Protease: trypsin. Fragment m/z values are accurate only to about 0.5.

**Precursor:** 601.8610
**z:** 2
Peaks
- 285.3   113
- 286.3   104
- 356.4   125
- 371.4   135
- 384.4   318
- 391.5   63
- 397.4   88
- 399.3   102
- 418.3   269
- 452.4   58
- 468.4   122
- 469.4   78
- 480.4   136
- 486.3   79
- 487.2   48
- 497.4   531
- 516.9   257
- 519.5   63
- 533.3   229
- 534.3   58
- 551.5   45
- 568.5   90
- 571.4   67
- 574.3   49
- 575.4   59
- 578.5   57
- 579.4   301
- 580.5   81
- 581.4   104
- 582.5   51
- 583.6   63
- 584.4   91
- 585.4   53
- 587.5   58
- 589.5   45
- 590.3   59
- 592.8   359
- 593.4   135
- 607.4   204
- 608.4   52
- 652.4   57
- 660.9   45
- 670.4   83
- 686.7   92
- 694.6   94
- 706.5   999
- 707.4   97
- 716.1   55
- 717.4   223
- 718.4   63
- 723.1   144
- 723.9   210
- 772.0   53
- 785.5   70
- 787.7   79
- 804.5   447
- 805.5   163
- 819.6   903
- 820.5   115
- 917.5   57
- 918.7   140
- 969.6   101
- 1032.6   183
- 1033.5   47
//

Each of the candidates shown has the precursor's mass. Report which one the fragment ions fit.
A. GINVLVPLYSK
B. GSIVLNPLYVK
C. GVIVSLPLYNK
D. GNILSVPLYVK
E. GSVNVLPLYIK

Result: A, GINVLVPLYSK. Ion types: b and y; matched: 11 for A, 1 for B, 0 for C, 5 for D and 1 for E.

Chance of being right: 0.99
Assignments: y6 at 706.5; y7 at 819.6; b5 at 497.4; prec-H2O(2+) at 592.8; b4 at 384.4; b6-NH3 at 579.4; y9(2+) at 516.9; y5 at 607.4; y9 at 1032.6; y8 at 918.7; b5-NH3 at 480.4; a4 at 356.4; y7 iso1 at 820.5; b3 at 285.3; b9 at 969.6; y6 iso1 at 707.4; y3 at 397.4; b6-NH3 iso1 at 580.5; b6-H2O at 578.5; y5 iso1 at 608.4; y9 iso1 at 1033.5; y5-H2O at 589.5